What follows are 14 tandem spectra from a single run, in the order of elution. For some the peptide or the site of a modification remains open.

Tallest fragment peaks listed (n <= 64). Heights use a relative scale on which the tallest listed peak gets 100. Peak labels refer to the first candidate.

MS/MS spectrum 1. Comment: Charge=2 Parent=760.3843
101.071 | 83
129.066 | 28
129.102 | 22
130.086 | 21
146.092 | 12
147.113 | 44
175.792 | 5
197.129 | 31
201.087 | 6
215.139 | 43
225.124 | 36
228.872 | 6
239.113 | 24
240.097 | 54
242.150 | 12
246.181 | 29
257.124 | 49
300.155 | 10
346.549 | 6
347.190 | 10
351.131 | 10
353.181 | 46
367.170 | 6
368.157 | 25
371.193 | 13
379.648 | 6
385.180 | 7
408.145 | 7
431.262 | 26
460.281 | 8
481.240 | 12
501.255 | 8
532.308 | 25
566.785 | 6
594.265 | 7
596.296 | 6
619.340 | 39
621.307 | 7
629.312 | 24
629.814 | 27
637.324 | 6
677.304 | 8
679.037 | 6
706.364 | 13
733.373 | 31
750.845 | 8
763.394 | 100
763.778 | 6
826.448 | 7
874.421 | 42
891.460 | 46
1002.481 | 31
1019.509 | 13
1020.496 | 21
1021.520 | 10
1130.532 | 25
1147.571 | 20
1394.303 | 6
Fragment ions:
- 147.113: y1 +K
- 246.181: y2 +V
- 431.262: y4 +GQ
- 532.308: y5 +T
- 619.340: y6 +S
- 763.394: y8 +GS
- 891.460: y9 +Q
- 1019.509: y10 +Q
- 1147.571: y11 +Q
- 371.193: b3 +ELQ
- 129.102: y1-H2O
- 130.086: y1-NH3
- 874.421: y9-NH3
- 1002.481: y10-NH3
- 501.255: y10-H2O++
- 629.312: y12-H2O++
- 225.124: b2-H2O
- 353.181: b3-H2O
- 481.240: b4-H2O
- 215.139: a2
- 242.150: internal-LQ
- 257.124: internal-QQ
- 385.180: internal-QQQ
- 101.071: Imm-Q
- 629.814: y12-H2O++ 13C
Shortlist:
1. ELQQQQGSSTGQVK isolated at M+2 - 99%
Share of listed intensity explained: 66% | Backbone bonds with an ion: 9 of 13 | Precursor neutral mass: 1518.754 Da (M+2 peak) | Order not fixed by the main ion series: E1-Q3, G7-S8, G11-Q12

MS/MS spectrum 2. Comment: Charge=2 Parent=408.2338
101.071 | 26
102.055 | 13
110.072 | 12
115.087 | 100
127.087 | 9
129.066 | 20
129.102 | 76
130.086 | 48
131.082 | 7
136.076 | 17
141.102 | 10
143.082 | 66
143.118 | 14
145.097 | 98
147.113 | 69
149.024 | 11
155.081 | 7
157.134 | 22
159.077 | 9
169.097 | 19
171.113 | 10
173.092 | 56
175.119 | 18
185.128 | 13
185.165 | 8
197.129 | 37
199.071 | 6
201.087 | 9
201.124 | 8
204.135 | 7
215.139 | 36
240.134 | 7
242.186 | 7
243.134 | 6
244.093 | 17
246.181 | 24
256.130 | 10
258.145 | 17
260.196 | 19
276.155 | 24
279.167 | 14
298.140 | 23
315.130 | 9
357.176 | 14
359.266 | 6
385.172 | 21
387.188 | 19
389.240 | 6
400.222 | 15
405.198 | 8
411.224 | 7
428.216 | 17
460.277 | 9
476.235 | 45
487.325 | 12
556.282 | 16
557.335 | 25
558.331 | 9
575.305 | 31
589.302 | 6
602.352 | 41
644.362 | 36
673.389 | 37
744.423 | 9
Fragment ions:
- 147.113: y1 +K
- 260.196: y2 +I
- 428.216: b4
- 556.282: b5 +Q
- 130.086: y1-NH3
- 242.186: y2-H2O
- 129.102: a1
- 400.222: a4
- 101.071: Imm-Q
- 102.055: Imm-E
Shortlist:
1. (cam)-VAAEQIK - 35%
2. AQGLGEIK - 10%
Precursor neutral mass: 814.453 Da

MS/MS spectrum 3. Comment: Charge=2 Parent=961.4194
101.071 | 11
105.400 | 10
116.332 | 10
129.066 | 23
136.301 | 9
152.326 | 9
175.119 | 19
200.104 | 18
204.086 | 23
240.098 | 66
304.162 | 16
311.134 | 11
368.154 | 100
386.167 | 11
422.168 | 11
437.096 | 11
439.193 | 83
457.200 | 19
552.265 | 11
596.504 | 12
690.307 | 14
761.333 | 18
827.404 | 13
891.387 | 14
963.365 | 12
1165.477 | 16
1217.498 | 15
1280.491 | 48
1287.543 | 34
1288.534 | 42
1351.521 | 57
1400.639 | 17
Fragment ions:
- 175.119: y1 +R
- 304.162: y2 +E
- 690.307: y5 +EQE
- 761.333: y6 +A
- 1165.477: y9 +QM(ox)E
- 1280.491: y10 +D
- 1351.521: y11 +A
- 386.167: b3 +EQQ
- 457.200: b4 +A
- 1287.543: y11-CH4SO
- 240.098: b2-H2O
- 368.154: b3-H2O
- 439.193: b4-H2O
- 200.104: internal-QA
- 101.071: Imm-Q
Shortlist:
1. EQQALADQM(ox)EAEQEER isolated at M+1 - 99%
Share of listed intensity explained: 68% | Backbone bonds with an ion: 9 of 15 | Precursor neutral mass: 1920.824 Da (M+1 peak) | Order not fixed by the main ion series: E1-Q3, Q8-E10, E12-E14

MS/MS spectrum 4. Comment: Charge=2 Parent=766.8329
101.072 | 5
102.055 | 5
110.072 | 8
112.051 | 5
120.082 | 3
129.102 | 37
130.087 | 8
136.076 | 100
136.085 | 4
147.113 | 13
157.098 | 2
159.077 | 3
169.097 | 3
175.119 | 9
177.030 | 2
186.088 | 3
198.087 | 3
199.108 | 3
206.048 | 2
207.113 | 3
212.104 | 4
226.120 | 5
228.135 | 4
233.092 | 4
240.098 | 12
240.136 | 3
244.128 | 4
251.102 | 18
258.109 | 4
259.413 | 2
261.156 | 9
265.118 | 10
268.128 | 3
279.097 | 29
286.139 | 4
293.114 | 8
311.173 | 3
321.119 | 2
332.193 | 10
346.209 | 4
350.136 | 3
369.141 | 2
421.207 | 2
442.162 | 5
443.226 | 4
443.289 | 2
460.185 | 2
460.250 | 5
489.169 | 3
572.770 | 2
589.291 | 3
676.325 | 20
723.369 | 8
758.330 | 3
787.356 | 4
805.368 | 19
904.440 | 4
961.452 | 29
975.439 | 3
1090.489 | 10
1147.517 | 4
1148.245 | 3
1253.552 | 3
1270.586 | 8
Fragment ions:
- 147.113: y1 +K
- 261.156: y2 +N
- 332.193: y3 +A
- 460.250: y4 +Q
- 589.291: y5 +E
- 676.325: y6 +S
- 805.368: y7 +E
- 904.440: y8 +V
- 961.452: y9 +G
- 1090.489: y10 +E
- 1253.552: y11 +Y
- 279.097: b2 +YD
- 442.162: b3 +Y
- 129.102: y1-H2O
- 130.087: y1-NH3
- 244.128: y2-NH3
- 443.226: y4-NH3
- 787.356: y7-H2O
- 251.102: a2
- 157.098: internal-GV
- 186.088: internal-AN
- 240.098: internal-EQ-H2O
- 258.109: internal-EQ
- 265.118: internal-YE-CO
- 268.128: internal-EGV-H2O
- 286.139: internal-EGV
- 293.114: internal-YE
- 350.136: internal-YEG
- 101.072: Imm-Q
- 102.055: Imm-E
- 136.076: Imm-Y
Shortlist:
1. YDYEGVESEQANK isolated at M+1 - 99%
Share of listed intensity explained: 76% | Backbone bonds with an ion: 11 of 12 | Precursor neutral mass: 1531.651 Da (M+1 peak) | Order not fixed by the main ion series: Y1-D2

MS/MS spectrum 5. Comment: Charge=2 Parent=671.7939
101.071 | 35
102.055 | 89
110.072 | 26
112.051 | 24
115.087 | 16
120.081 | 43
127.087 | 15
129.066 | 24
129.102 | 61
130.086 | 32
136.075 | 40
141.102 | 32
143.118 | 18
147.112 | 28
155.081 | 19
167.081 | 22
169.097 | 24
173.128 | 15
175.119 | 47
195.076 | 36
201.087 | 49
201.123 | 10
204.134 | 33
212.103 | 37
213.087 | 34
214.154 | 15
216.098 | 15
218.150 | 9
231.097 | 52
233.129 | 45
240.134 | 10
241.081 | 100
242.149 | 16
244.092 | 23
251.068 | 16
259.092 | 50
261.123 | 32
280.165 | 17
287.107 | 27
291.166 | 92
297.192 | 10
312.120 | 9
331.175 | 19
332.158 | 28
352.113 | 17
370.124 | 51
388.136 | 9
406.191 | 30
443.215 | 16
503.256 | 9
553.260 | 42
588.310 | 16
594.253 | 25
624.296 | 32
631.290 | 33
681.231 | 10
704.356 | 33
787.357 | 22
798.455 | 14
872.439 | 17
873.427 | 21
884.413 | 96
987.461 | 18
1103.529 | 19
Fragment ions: nothing assigned
Shortlist: no reliable match
Precursor neutral mass: 1341.573 Da

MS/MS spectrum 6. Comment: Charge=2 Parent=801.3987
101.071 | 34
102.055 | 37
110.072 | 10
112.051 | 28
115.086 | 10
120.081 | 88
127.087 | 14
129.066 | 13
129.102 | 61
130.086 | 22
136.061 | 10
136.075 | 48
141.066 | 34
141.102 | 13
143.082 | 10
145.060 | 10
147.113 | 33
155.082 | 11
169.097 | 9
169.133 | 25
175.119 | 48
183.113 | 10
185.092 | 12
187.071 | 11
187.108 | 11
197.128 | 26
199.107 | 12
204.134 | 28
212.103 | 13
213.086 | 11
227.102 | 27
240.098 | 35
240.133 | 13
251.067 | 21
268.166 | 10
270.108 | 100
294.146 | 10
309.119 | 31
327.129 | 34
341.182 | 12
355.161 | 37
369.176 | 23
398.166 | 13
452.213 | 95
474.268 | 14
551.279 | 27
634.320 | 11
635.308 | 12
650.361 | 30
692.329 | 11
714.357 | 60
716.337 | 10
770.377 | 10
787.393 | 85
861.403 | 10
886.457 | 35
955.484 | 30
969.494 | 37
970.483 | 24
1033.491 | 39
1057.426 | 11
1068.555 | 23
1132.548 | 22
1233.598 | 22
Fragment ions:
- 175.119: y1 +R
- 474.268: y4 +VAE
- 787.393: y7 +PTD
- 886.457: y8 +V
- 1033.491: y9 +M(ox)
- 1132.548: y10 +V
- 1233.598: y11 +T
- 141.066: b2 +(+26)-GG
- 270.108: b3 +E
- 369.176: b4 +V
- 716.337: b7 +TVM(ox)
- 770.377: y7-NH3
- 969.494: y9-CH4SO
- 452.213: b5-H2O
- 551.279: b6-H2O
- 341.182: a4
- 102.055: Imm-E
Shortlist:
1. (+26)-GGEVTVM(ox)VPTDVAER - 85%
Share of listed intensity explained: 39% | Backbone bonds with an ion: 9 of 14 | Precursor neutral mass: 1600.783 Da | Order not fixed by the main ion series: G1-G2, P9-D11, V12-E14

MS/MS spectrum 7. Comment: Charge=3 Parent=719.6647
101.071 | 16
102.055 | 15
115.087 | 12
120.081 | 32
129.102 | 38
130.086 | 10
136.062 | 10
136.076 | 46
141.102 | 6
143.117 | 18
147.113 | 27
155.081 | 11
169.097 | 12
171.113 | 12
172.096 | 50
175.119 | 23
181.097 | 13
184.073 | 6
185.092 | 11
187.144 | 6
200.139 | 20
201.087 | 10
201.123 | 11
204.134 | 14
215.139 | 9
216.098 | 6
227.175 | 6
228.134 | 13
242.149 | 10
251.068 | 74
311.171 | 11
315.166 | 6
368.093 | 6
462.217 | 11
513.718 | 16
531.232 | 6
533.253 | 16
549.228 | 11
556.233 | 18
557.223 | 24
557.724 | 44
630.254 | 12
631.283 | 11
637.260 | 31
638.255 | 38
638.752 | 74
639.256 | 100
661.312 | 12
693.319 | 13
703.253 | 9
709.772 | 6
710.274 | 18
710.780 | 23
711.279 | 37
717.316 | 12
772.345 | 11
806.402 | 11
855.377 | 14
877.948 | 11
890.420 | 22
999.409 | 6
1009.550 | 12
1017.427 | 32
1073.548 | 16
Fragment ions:
- 147.113: y1 +K
- 204.134: y2 +G
- 462.217: y4 +EE
- 533.253: y5 +A
- 661.312: y6 +Q
- 890.420: y8 +TQ
- 717.316: b6
- 129.102: y1-H2O
- 130.086: y1-NH3
- 315.166: y3-H2O
- 772.345: y7-NH3
- 181.097: b2-CH4SO
- 101.071: Imm-Q
- 102.055: Imm-E
- 136.076: Imm-Y
Shortlist:
1. M(ox)PTLEEYGTN(deam)LTQQAEEGK isolated at M+1 - 60%
2. M(ox)PTLEEYGTNLTQQAEEGK isolated at M+2 - 25%
Either deamidation, or the instrument picked a heavier isotope.
Precursor neutral mass: 2155.972 Da (M+1 peak)

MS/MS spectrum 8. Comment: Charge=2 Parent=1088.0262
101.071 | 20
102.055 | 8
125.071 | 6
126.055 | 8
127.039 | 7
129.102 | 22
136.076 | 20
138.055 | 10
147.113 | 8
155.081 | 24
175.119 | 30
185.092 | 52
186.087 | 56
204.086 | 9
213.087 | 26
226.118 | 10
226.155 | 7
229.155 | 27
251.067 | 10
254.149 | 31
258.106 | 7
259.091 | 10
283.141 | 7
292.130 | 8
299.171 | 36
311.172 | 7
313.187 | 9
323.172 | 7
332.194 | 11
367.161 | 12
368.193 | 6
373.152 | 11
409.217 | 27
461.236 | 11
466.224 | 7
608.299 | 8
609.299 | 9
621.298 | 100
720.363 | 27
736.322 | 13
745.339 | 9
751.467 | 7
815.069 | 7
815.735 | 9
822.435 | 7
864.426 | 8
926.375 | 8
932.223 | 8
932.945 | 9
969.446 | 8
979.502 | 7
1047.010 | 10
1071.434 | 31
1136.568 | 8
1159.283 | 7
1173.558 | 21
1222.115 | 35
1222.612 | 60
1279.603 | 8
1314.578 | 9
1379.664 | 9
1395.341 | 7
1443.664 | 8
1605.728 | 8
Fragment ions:
- 147.113: y1 +K
- 332.194: y3 +GQ
- 461.236: y4 +E
- 608.299: y5 +F
- 822.435: y7 +LT
- 186.087: b2 +AN
- 299.171: b3 +L
- 129.102: y1-H2O
- 101.071: Imm-Q
- 102.055: Imm-E
- 136.076: Imm-Y
- 609.299: y5 13C
Shortlist:
1. ANLASLYQEQSM(ox)LTFEGQK isolated at M+1 - 65%
2. ANLASLYQEQ(deam)SM(ox)LTFEGQK - 10%
Either deamidation, or the instrument picked a heavier isotope.
Precursor neutral mass: 2174.038 Da (M+1 peak)

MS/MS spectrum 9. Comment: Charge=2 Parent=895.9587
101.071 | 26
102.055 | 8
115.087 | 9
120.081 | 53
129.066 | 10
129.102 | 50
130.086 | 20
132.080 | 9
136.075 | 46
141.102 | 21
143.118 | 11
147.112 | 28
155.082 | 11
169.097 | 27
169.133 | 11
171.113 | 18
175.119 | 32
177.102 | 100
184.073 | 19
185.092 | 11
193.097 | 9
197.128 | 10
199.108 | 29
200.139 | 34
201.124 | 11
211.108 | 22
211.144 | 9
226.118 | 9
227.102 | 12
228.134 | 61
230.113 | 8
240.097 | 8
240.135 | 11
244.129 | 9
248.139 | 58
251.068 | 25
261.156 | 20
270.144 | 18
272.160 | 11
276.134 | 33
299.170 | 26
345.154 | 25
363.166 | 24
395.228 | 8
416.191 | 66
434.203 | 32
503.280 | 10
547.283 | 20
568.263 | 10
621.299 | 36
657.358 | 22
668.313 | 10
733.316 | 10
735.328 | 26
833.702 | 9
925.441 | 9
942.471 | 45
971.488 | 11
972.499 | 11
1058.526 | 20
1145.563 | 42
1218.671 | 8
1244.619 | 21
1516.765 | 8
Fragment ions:
- 147.112: y1 +K
- 261.156: y2 +N
- 503.280: y4 +EI
- 971.488: y8
- 1058.526: y9 +S
- 1145.563: y10 +S
- 1244.619: y11 +V
- 276.134: b2 +(cam)-FA
- 363.166: b3 +S
- 434.203: b4 +A
- 547.283: b5 +L
- 129.102: y1-H2O
- 130.086: y1-NH3
- 244.129: y2-NH3
- 345.154: b3-H2O
- 416.191: b4-H2O
- 177.102: a1
- 248.139: a2
- 185.092: internal-SP
- 199.108: internal-PE-CO
- 200.139: internal-IN-CO
- 227.102: internal-PE
- 228.134: internal-IN
- 230.113: internal-ASA
- 272.160: internal-SAL
- 102.055: Imm-E
- 120.081: Imm-F
- 972.499: y8 13C
Shortlist:
1. (cam)-FASALVSSPELEEINK - 70%
Precursor neutral mass: 1789.903 Da

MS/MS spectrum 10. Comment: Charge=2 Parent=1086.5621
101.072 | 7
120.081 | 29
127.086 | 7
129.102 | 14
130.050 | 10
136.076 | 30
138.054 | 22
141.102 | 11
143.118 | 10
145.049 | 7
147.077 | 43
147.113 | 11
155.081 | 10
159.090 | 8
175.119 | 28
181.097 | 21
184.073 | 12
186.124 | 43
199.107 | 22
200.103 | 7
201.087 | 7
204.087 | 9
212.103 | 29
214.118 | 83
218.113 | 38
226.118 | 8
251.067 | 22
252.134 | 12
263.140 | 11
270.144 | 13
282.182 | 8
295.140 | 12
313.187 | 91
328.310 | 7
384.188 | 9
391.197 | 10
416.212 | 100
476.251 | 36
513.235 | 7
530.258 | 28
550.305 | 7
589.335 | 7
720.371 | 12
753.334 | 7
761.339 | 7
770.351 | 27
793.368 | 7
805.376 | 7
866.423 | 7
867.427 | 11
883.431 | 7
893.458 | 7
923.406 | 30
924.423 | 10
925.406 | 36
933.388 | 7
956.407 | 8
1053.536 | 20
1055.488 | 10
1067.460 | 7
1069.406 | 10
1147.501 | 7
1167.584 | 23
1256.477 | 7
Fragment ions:
- 147.077: y1 +Q
- 218.113: y2 +A
- 416.212: y4 +PT
- 530.258: y5 +N
- 214.118: b2 +NV
- 313.187: b3 +V
- 476.251: b4 +Y
- 589.335: b5 +L
- 130.050: y1-NH3
- 200.103: y2-H2O
- 201.087: y2-NH3
- 513.235: y5-NH3
- 186.124: a2
- 127.086: internal-GP-CO
- 155.081: internal-GP
- 181.097: internal-PT-H2O
- 199.107: internal-PT
- 212.103: internal-PN
- 252.134: internal-PTA-H2O
- 263.140: internal-VY
- 270.144: internal-PTA
- 384.188: internal-NPTA
- 101.072: Imm-Q
- 136.076: Imm-Y
Shortlist:
1. NVVYLPSGGPNM(ox)LLGINPTAQ isolated at M+1 - 85%
Share of listed intensity explained: 57% | Backbone bonds with an ion: 8 of 20 | Precursor neutral mass: 2171.110 Da (M+1 peak) | Order not fixed by the main ion series: N1-V2, P6-I16, P18-T19

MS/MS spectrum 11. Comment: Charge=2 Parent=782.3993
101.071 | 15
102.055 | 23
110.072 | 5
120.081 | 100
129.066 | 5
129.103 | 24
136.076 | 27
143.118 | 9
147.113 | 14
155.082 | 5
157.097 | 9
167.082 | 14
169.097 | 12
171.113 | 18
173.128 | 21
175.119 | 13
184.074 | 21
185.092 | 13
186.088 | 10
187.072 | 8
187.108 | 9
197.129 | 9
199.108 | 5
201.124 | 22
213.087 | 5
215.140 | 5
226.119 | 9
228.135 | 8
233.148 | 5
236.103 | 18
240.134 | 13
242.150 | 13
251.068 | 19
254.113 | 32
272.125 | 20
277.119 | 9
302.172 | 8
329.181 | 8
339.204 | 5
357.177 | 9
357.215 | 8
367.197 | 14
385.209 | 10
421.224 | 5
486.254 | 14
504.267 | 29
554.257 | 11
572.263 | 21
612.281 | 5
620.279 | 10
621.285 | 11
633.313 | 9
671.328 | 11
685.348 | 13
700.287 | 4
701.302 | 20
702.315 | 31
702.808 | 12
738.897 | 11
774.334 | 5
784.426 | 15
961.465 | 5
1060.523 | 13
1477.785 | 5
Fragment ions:
- 233.148: y2 +LT
- 504.267: y5 +PSS
- 633.313: y6 +E
- 171.113: b2 +LG
- 242.150: b3 +A
- 357.177: b4 +D
- 572.263: b7 +SGA
- 685.348: b8 +L
- 784.426: b9 +V
- 1060.523: b11 +FE
- 102.055: y1-H2O
- 215.140: y2-H2O
- 302.172: y3-H2O
- 486.254: y5-H2O
- 554.257: b7-H2O
- 143.118: a2
- 329.181: a4
- 254.113: internal-PSS-H2O
- 272.125: internal-PSS
- 385.209: internal-PSSL
- 120.081: Imm-F
Shortlist:
1. LGADSGALVFEPSSLT - 99%
Share of listed intensity explained: 43% | Backbone bonds with an ion: 9 of 15 | Precursor neutral mass: 1562.784 Da | Order not fixed by the main ion series: L1-G2, S5-A7, P12-S14, L15-T16

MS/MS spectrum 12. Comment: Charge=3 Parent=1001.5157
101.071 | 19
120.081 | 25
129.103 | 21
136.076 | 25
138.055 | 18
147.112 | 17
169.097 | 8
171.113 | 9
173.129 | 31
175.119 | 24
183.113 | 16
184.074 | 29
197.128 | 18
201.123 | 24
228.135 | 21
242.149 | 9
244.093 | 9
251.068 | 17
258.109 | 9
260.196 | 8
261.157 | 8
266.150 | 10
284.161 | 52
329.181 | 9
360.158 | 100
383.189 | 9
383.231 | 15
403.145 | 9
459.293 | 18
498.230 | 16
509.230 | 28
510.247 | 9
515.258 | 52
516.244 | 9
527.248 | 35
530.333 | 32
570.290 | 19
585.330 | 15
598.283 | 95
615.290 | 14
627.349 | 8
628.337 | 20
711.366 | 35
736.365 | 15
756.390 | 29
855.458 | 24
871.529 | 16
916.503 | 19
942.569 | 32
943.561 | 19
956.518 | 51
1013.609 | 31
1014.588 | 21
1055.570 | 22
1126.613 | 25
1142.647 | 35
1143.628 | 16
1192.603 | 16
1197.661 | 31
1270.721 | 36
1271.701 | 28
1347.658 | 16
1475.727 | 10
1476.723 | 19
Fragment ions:
- 175.119: y1 +R
- 515.258: y5
- 628.337: y6 +L
- 756.390: y7 +Q
- 855.458: y8 +V
- 956.518: y9 +T
- 1055.570: y10 +V
- 1126.613: y11 +A
- 1197.661: y12 +A
- 1475.727: y14 +DY
- 498.230: y5-NH3
- 242.149: internal-AAV
- 244.093: internal-GGE
- 329.181: internal-TVQ
- 101.071: Imm-Q
- 136.076: Imm-Y
- 1476.723: y14 13C
Shortlist:
1. VDGSGNVELKELDGIDYAAVTVQLPGGER isolated at M+1 - 85%
Share of listed intensity explained: 26% | Backbone bonds with an ion: 10 of 28 | Precursor neutral mass: 3001.525 Da (M+1 peak) | Order not fixed by the main ion series: V1-I15, D16-Y17, P25-E28

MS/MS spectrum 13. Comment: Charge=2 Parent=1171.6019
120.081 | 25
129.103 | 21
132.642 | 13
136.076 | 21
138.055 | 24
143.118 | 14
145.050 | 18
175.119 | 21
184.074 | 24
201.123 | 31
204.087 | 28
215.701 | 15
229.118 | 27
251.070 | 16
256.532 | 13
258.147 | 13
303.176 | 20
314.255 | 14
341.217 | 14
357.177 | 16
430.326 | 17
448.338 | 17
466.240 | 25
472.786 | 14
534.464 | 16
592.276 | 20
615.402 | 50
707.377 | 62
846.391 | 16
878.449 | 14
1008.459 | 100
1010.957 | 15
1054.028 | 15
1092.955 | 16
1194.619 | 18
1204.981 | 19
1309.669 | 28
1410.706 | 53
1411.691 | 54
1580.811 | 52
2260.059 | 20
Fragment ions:
- 175.119: y1 +R
- 303.176: y2 +Q
- 466.240: y3 +Y
- 707.377: y5 +QL
- 1309.669: y11
- 1410.706: y12 +T
- 1580.811: y14 +GL
- 229.118: b2 +DL
- 201.123: a2
- 120.081: Imm-F
- 136.076: Imm-Y
Shortlist:
1. DLLAGSGFGLTDSSSLLQLYQR isolated at M+1 - 90%
Share of listed intensity explained: 35% | Backbone bonds with an ion: 8 of 21 | Precursor neutral mass: 2341.189 Da (M+1 peak) | Order not fixed by the main ion series: D1-L2, L3-F8, G9-L10, D12-L17, Q18-L19

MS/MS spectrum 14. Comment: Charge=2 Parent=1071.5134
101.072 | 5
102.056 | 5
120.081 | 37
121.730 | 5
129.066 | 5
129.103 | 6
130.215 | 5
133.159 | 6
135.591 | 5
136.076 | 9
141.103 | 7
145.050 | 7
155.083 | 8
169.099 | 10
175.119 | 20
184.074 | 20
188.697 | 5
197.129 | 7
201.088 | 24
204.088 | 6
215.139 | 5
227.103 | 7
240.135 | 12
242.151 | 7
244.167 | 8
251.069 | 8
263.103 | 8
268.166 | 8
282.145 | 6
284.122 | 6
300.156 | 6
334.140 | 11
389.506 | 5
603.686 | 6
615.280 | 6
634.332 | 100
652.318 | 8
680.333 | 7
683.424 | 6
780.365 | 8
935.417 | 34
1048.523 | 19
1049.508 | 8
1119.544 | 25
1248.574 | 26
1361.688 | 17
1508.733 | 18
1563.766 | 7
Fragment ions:
- 175.119: y1 +R
- 634.332: y5
- 935.417: y8 +GED
- 1048.523: y9 +L
- 1119.544: y10 +A
- 1248.574: y11 +E
- 1361.688: y12 +I
- 1508.733: y13 +F
- 201.088: b2 +EA
- 300.156: b3 +V
- 780.365: b7
- 282.145: b3-H2O
- 615.280: b6-H2O
- 102.056: a1
- 141.103: internal-PA-CO
- 169.099: internal-PA
- 242.151: internal-ALG
- 263.103: internal-FD
- 284.122: internal-DPA
- 334.140: internal-FDA
- 101.072: Imm-Q
- 120.081: Imm-F
- 136.076: Imm-Y
Shortlist:
1. EAVFDAFIEALGEDPAQYR isolated at M+1 - 99%
Share of listed intensity explained: 70% | Backbone bonds with an ion: 10 of 18 | Precursor neutral mass: 2141.012 Da (M+1 peak) | Order not fixed by the main ion series: E1-A2, F4-A6, G12-D14, P15-Y18

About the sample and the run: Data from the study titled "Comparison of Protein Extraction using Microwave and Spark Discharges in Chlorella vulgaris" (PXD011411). The sample is from Chlorella vulgaris. Pellets bead-homogenised in TRIS/NaCl/TCEP buffer with CHAPS rinse; acetone precipitation, TCEP reduction, iodoacetamide alkylation, trypsin digestion, C18 stage-tip desalting; nano-LC reversed-phase C18 245 min gradient on Q Exactive, DDA Top10 HCD, label-free. Digested with trypsin. For these measurements the instrument was Q Exactive and fragmentation was done by HCD.